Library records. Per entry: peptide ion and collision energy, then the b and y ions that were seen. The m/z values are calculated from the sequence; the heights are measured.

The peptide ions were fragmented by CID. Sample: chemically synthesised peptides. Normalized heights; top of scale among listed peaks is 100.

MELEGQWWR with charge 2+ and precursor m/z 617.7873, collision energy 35
175.119 1 y1
261.090 44 b2
338.172 1 y4 2+
361.198 25 y2
374.174 22 b3
431.204 1 y6 2+
487.746 32 y7 2+
503.217 29 b4
547.278 33 y3
552.267 4 y8 2+
560.238 4 b5
675.336 11 y4
688.297 12 b6
732.358 89 y5
861.400 62 y6
874.376 15 b7
974.484 100 y7
1060.456 12 b8
1103.527 9 y8

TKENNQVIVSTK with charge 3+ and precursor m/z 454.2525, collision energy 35
147.113 3 y1
180.100 1 b3 2+
230.150 4 b2
237.121 2 b4 2+
248.160 1 y2
274.176 18 y5 2+
294.143 4 b5 2+
323.710 8 y6 2+
335.193 13 y3
358.172 36 b6 2+
359.193 2 b3
387.740 7 y7 2+
407.706 54 b7 2+
434.261 44 y4
444.761 36 y8 2+
464.248 5 b8 2+
473.235 6 b4
513.783 5 b9 2+
547.345 100 y5
557.299 8 b10 2+
566.304 12 y10 2+
587.278 7 b5
607.822 9 b11 2+
630.351 11 y11 2+
646.413 34 y6
715.337 8 b6
774.472 1 y7
814.405 9 b7
927.489 1 b8

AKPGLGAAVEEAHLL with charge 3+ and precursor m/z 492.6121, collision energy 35
177.610 1 b4 2+
200.139 21 b2
227.145 1 y4 2+
234.152 1 b5 2+
245.186 4 y2
291.666 2 y5 2+
297.192 1 b3
298.182 3 b7 2+
333.700 13 b8 2+
354.214 1 b4
356.187 11 y6 2+
382.245 9 y3
383.235 23 b9 2+
405.721 44 y7 2+
441.240 11 y8 2+
447.756 34 b10 2+
453.282 24 y4
467.298 12 b5
476.759 8 y9 2+
505.269 1 y10 2+
512.277 10 b11 2+
524.319 3 b6
547.796 2 b12 2+
582.325 44 y5
590.322 1 y12 2+
595.356 13 b7
616.325 11 b13 2+
638.848 75 y13 2+
666.393 35 b8
672.867 52 b14 2+
711.367 100 y6
765.462 16 b9
810.436 19 y7
881.473 2 y8
894.504 2 b10
952.510 1 y9

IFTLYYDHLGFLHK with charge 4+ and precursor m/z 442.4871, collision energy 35
147.113 1 y1
182.113 1 y4 3+
199.132 2 y3 2+
201.120 2 y5 3+
261.160 23 b2
272.666 1 y4 2+
284.501 3 y7 3+
301.176 1 y5 2+
322.843 3 y8 3+
362.207 7 b3
377.198 8 y9 3+
397.256 5 y3
426.248 10 y7 2+
431.552 21 y10 3+
469.247 4 y11 3+
475.292 11 b4
483.761 21 y8 2+
502.930 100 y12 3+
527.256 1 b8 2+
540.945 5 b13 3+
544.324 5 y4
551.952 35 y13 3+
565.293 47 y9 2+
601.346 2 y5
612.308 1 b10 2+
638.355 10 b5
646.825 39 y10 2+
703.367 9 y11 2+
714.430 1 y6
827.425 1 y13 2+
916.445 1 b7
1223.609 1 b10

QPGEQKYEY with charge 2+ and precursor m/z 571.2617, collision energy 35
182.081 100 y1
226.119 1 b2
283.140 2 b3
311.124 29 y2
334.672 1 b6 2+
365.674 1 y5 2+
412.183 15 b4
416.203 2 b7 2+
430.195 2 y6 2+
458.706 21 y7 2+
474.187 17 y3
480.725 42 b8 2+
507.232 8 y8 2+
540.241 20 b5
602.282 65 y4
668.336 2 b6
730.341 66 y5
831.400 6 b7
859.383 3 y6
916.405 12 y7
960.442 9 b8
1013.457 1 y8

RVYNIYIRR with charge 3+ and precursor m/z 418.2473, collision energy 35
166.114 1 y2 2+
175.119 62 y1
210.124 1 b3 2+
222.656 6 y3 2+
256.177 10 b2
267.145 1 b4 2+
304.187 24 y4 2+
323.687 2 b5 2+
331.220 13 y2
360.729 11 y5 2+
419.240 1 b3
444.304 37 y3
499.283 48 y7 2+
533.283 100 b4
539.811 60 b8 2+
548.817 80 y8 2+
607.367 25 y4
646.367 53 b5
720.452 1 y5
809.430 10 b6
834.494 1 y6
922.515 6 b7
997.558 1 y7
1096.626 1 y8

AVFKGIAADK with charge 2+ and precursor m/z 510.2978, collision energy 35
147.113 3 y1
171.113 7 b2
259.153 1 y5 2+
262.140 7 y2
318.181 5 b3
333.177 6 y3
344.213 1 b7 2+
351.711 5 y7 2+
379.732 1 b8 2+
404.214 12 y4
425.245 100 y8 2+
437.245 1 b9 2+
446.276 5 b4
474.779 13 y9 2+
517.298 5 y5
574.320 78 y6
616.382 6 b6
687.419 4 b7
702.414 24 y7
758.456 10 b8
849.483 34 y8
873.483 19 b9
948.551 1 y9

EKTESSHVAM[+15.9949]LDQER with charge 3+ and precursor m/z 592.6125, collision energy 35
175.119 1 y1
258.145 2 b2
274.127 1 y4 2+
288.137 1 b5 2+
304.162 1 y2
330.669 1 y5 2+
359.193 2 b3
400.183 4 b7 2+
404.187 4 y6 2+
432.220 17 y3
439.705 8 y7 2+
449.717 5 b8 2+
485.235 3 b9 2+
488.235 1 b4
489.240 9 y8 2+
547.247 16 y4
557.769 6 y9 2+
558.753 6 b10 2+
575.267 9 b5
601.285 8 y10 2+
615.295 2 b11 2+
644.801 24 y11 2+
660.331 15 y5
662.299 1 b6
672.809 4 b12 2+
709.322 13 y12 2+
736.838 1 b13 2+
759.846 100 y13 2+
799.358 4 b7
801.359 3 b14 2+
807.367 15 y6
878.404 25 y7
898.427 1 b8
969.464 1 b9
977.472 5 y8
1114.531 1 y9
1116.499 1 b10
1201.563 1 y10
1344.610 1 b12

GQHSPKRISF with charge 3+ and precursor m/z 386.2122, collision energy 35
166.086 10 y1
186.087 14 b2
253.118 5 y2
254.119 1 b5 2+
323.146 4 b3
325.703 21 y5 2+
366.202 4 y3
396.217 2 b7 2+
410.178 4 b4
417.745 44 y7 2+
452.759 7 b8 2+
486.275 100 y8 2+
496.275 30 b9 2+
507.231 1 b5
522.303 5 y4
550.304 1 y9 2+
635.326 1 b6
650.398 1 y5
747.451 10 y6
834.483 2 y7

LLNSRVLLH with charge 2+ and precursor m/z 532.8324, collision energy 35
156.077 27 y1
227.175 6 b2
241.160 1 y4 2+
269.161 13 y2
319.211 3 y5 2+
341.218 3 b3
342.214 5 b6 2+
382.245 4 y3
419.748 11 y7 2+
428.250 4 b4
455.298 7 b8 2+
476.290 18 y8 2+
481.313 9 y4
584.352 3 b5
637.414 7 y5
683.420 7 b6
724.446 8 y6
796.504 21 b7
838.489 25 y7
909.588 100 b8
951.573 1 y8